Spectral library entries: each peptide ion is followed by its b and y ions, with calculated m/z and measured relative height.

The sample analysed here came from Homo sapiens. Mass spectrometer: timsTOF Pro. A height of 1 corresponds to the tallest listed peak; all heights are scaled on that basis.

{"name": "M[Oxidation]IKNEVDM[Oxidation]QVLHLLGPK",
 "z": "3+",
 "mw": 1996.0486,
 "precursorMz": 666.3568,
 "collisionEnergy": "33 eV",
 "peakList": {"244.166": [0.087, "y2"], "261.127": [0.387, "b2"], "301.187": [0.553, "y3"], "332.711": [0.586, "y6²⁺"], "389.222": [0.327, "b3"], "389.253": [0.540, "y7²⁺"], "414.271": [0.393, "y4"], "423.705": [0.580, "b7²⁺"], "438.787": [0.540, "y8²⁺"], "497.223": [0.593, "b8²⁺"], "502.816": [0.413, "y9²⁺"], "503.265": [0.160, "b4"], "527.355": [0.727, "y5"], "561.252": [0.340, "b9²⁺"], "576.334": [0.473, "y10²⁺"], "610.786": [0.360, "b10²⁺"], "632.307": [0.407, "b5"], "633.847": [0.740, "y11²⁺"], "664.414": [0.920, "y6"], "667.328": [0.487, "b11²⁺"], "731.376": [0.227, "b6"], "735.858": [0.287, "b12²⁺"], "777.498": [1.000, "y7"], "792.400": [0.553, "b13²⁺"], "804.924": [0.400, "y14²⁺"], "846.403": [0.620, "b7"], "848.942": [0.260, "b14²⁺"], "868.972": [0.433, "y15²⁺"], "876.567": [0.407, "y8"], "877.452": [0.660, "b15²⁺"], "925.514": [0.287, "y16²⁺"], "993.438": [0.333, "b8"], "1004.625": [0.080, "y9"], "1121.497": [0.200, "b9"], "1151.661": [0.320, "y10"], "1220.565": [0.173, "b10"]}}

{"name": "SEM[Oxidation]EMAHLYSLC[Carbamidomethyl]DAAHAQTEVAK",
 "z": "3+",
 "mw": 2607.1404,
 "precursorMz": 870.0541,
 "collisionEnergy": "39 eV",
 "peakList": {"364.117": [0.351, "b3"], "442.235": [0.606, "y8²⁺"], "446.261": [0.819, "y4"], "493.160": [0.724, "b4"], "513.272": [0.468, "y10²⁺"], "547.309": [0.404, "y5"], "554.726": [0.873, "b9²⁺"], "570.786": [0.798, "y11²⁺"], "624.200": [0.479, "b5"], "650.801": [0.627, "y12²⁺"], "675.367": [0.309, "y6"], "695.237": [0.691, "b6"], "707.343": [0.766, "y13²⁺"], "746.404": [0.681, "y7"], "750.859": [0.479, "y14²⁺"], "792.312": [0.553, "b13²⁺"], "832.296": [0.798, "b7"], "832.391": [0.638, "y15²⁺"], "883.463": [0.106, "y8"], "888.933": [0.500, "y16²⁺"], "954.500": [0.117, "y9"], "957.462": [0.458, "y17²⁺"], "992.981": [0.904, "y18²⁺"], "1025.537": [0.426, "y10"], "1031.427": [0.489, "b18²⁺"], "1058.501": [0.128, "y19²⁺"], "1108.444": [0.287, "b9"], "1123.022": [0.585, "y20²⁺"], "1146.472": [1.000, "b20²⁺"], "1195.476": [0.245, "b10"], "1196.006": [0.128, "b21²⁺"], "1196.540": [0.575, "y21²⁺"], "1663.774": [0.319, "y15"]}}

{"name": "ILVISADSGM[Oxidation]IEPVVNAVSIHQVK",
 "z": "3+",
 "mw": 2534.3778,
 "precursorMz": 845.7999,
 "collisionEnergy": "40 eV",
 "peakList": {"227.175": [0.715, "b2"], "326.244": [1.000, "b3"], "374.240": [0.448, "y3"], "439.328": [0.440, "b4"], "498.285": [0.638, "y9²⁺"], "511.299": [0.672, "y4"], "597.397": [0.466, "b6"], "624.383": [0.345, "y5"], "645.880": [0.681, "y12²⁺"], "710.401": [0.845, "y13²⁺"], "711.415": [0.578, "y6"], "712.424": [0.319, "b7"], "799.456": [0.207, "b8"], "810.483": [0.181, "y7"], "840.461": [0.466, "y15²⁺"], "856.477": [0.561, "b9"], "881.520": [0.405, "y8"], "912.488": [0.483, "y17²⁺"], "970.001": [0.733, "y18²⁺"], "995.563": [0.095, "y9"], "1005.520": [0.604, "y19²⁺"], "1049.036": [0.207, "y20²⁺"], "1094.632": [0.388, "y10"], "1105.578": [0.526, "y21²⁺"], "1155.112": [0.086, "y22²⁺"], "1245.640": [0.250, "b12"], "1290.753": [0.086, "y12"]}}

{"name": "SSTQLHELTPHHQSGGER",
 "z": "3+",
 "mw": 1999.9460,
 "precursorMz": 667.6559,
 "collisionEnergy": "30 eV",
 "peakList": {"317.151": [0.907, "y6²⁺"], "361.183": [0.309, "y3"], "385.681": [0.469, "y7²⁺"], "404.178": [0.562, "b4"], "418.204": [0.395, "y4"], "454.210": [0.414, "y8²⁺"], "499.251": [0.401, "b9²⁺"], "502.736": [0.926, "y9²⁺"], "505.237": [0.580, "y5"], "517.262": [0.395, "b5"], "547.777": [0.562, "b10²⁺"], "553.260": [0.691, "y10²⁺"], "609.802": [0.469, "y11²⁺"], "616.307": [0.315, "b11²⁺"], "633.295": [0.537, "y6"], "654.321": [0.333, "b6"], "674.324": [0.969, "y12²⁺"], "684.836": [0.154, "b12²⁺"], "742.853": [0.617, "y13²⁺"], "748.866": [0.580, "b13²⁺"], "770.354": [1.000, "y7"], "783.363": [0.389, "b7"], "799.395": [0.525, "y14²⁺"], "863.424": [0.383, "y15²⁺"], "896.447": [0.068, "b8"], "907.413": [0.161, "y8"], "913.924": [0.469, "b17²⁺"], "913.948": [0.444, "y16²⁺"], "997.495": [0.414, "b9"], "1004.466": [0.358, "y9"], "1105.513": [0.068, "y10"], "1231.607": [0.062, "b11"], "1496.724": [0.142, "b13"]}}

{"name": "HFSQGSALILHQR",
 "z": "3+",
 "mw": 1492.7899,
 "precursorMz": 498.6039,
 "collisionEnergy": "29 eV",
 "peakList": {"220.622": [0.081, "y3²⁺"], "250.616": [0.048, "b4²⁺"], "277.164": [0.089, "y4²⁺"], "285.135": [0.215, "b2"], "303.178": [0.194, "y2"], "322.643": [0.088, "b6²⁺"], "333.706": [0.064, "y5²⁺"], "358.162": [0.067, "b7²⁺"], "372.167": [0.100, "b3"], "390.248": [0.062, "y6²⁺"], "414.704": [0.036, "b8²⁺"], "425.767": [0.042, "y7²⁺"], "440.236": [0.499, "y3"], "469.283": [0.042, "y8²⁺"], "497.793": [0.055, "y9²⁺"], "500.225": [0.095, "b4"], "553.320": [1.000, "y4"], "557.247": [0.104, "b5"], "561.823": [0.019, "y10²⁺"], "605.339": [0.046, "y11²⁺"], "644.279": [0.214, "b6"], "666.405": [0.763, "y5"], "678.873": [0.017, "y12²⁺"], "715.316": [0.539, "b7"], "779.489": [0.194, "y6"], "828.400": [0.260, "b8"], "850.526": [0.087, "y7"], "937.558": [0.086, "y8"], "941.484": [0.048, "b9"], "994.579": [0.090, "y9"], "1054.568": [0.020, "b10"], "1122.638": [0.016, "y10"], "1209.670": [0.020, "y11"]}}

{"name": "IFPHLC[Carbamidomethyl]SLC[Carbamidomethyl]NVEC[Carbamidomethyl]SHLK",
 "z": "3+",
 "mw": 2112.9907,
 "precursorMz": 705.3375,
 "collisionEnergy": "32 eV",
 "peakList": {"260.197": [0.471, "y2"], "261.160": [0.298, "b2"], "387.184": [1.000, "y6²⁺"], "397.256": [0.702, "y3"], "436.718": [0.510, "y7²⁺"], "484.288": [0.115, "y4"], "484.755": [0.711, "b8²⁺"], "493.740": [0.539, "y8²⁺"], "495.271": [0.683, "b4"], "573.755": [0.846, "y9²⁺"], "608.355": [0.692, "b5"], "644.318": [0.731, "y5"], "671.326": [0.779, "b11²⁺"], "673.813": [0.500, "y11²⁺"], "753.829": [0.750, "y12²⁺"], "768.386": [0.096, "b6"], "773.361": [0.875, "y6"], "810.371": [0.789, "y13²⁺"], "855.418": [0.510, "b7"], "859.378": [0.471, "b14²⁺"], "872.429": [0.471, "y7"], "878.900": [0.212, "y14²⁺"], "927.426": [0.769, "y15²⁺"], "927.908": [0.481, "b15²⁺"], "968.502": [0.250, "b8"], "984.450": [0.461, "b16²⁺"], "986.472": [0.356, "y8"], "1128.533": [0.692, "b9"], "1146.503": [0.279, "y9"], "1242.576": [0.125, "b10"]}}

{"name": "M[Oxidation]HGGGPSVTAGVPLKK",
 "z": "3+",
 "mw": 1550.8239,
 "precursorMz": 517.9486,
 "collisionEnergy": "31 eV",
 "peakList": {"275.208": [0.294, "y2"], "285.102": [0.244, "b2"], "320.629": [0.151, "b7²⁺"], "321.221": [0.187, "y6²⁺"], "342.123": [0.100, "b3"], "356.739": [0.361, "y7²⁺"], "388.292": [0.244, "y3"], "399.145": [0.108, "b4"], "456.166": [0.428, "b5"], "485.345": [1.000, "y4"], "534.251": [0.146, "b12²⁺"], "553.219": [0.077, "b6"], "577.351": [0.115, "y12²⁺"], "584.413": [0.067, "y5"], "640.251": [0.375, "b7"], "641.434": [0.426, "y6"], "702.902": [0.175, "y15²⁺"], "712.472": [0.270, "y7"], "739.319": [0.096, "b8"], "813.519": [0.290, "y8"], "840.367": [0.115, "b9"], "912.588": [0.060, "y9"], "968.425": [0.148, "b11"], "999.620": [0.048, "y10"]}}

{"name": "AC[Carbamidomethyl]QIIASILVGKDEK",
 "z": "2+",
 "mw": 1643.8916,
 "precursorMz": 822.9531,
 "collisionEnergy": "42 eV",
 "peakList": {"232.075": [0.183, "b2"], "360.134": [1.000, "b3"], "391.182": [0.621, "y3"], "473.218": [0.595, "b4"], "519.277": [0.065, "y4"], "576.299": [0.712, "y5"], "586.302": [0.444, "b5"], "657.339": [0.327, "b6"], "675.367": [0.549, "y6"], "744.371": [0.353, "b7"], "788.451": [0.274, "y7"], "857.455": [0.255, "b8"], "901.535": [0.333, "y8"], "970.539": [0.307, "b9"], "988.567": [0.320, "y9"], "1059.604": [0.529, "y10"], "1172.688": [0.314, "y11"], "1285.773": [0.190, "y12"], "1413.831": [0.281, "y13"], "1498.793": [0.065, "b14"]}}

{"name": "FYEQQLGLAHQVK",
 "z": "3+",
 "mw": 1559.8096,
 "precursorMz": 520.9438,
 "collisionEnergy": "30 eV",
 "peakList": {"256.153": [0.715, "y4²⁺"], "311.139": [0.424, "b2"], "374.240": [0.342, "y3"], "433.266": [0.063, "y8²⁺"], "440.182": [0.342, "b3"], "511.299": [0.715, "y4"], "568.240": [0.741, "b4"], "582.336": [0.981, "y5"], "658.325": [0.215, "b11²⁺"], "695.420": [0.335, "y6"], "696.299": [0.260, "b5"], "707.378": [0.380, "y12²⁺"], "752.441": [1.000, "y7"], "865.525": [0.297, "y8"], "866.404": [0.481, "b7"], "993.584": [0.525, "y9"]}}

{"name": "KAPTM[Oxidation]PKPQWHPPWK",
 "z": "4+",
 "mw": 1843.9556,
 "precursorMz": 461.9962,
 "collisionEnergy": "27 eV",
 "peakList": {"264.152": [0.626, "y4²⁺"], "297.192": [0.414, "b3"], "332.682": [0.277, "y5²⁺"], "333.192": [0.474, "y2"], "398.240": [0.185, "b4"], "425.722": [0.241, "y6²⁺"], "430.245": [0.687, "y3"], "489.751": [0.289, "y7²⁺"], "527.298": [1.000, "y4"], "538.277": [0.225, "y8²⁺"], "545.275": [0.173, "b5"], "602.325": [0.133, "y9²⁺"], "650.851": [0.269, "y10²⁺"], "664.357": [0.108, "y5"], "724.369": [0.141, "y11²⁺"], "770.423": [0.233, "b7"], "850.436": [0.217, "y6"], "978.494": [0.108, "y7"], "1075.547": [0.112, "y8"]}}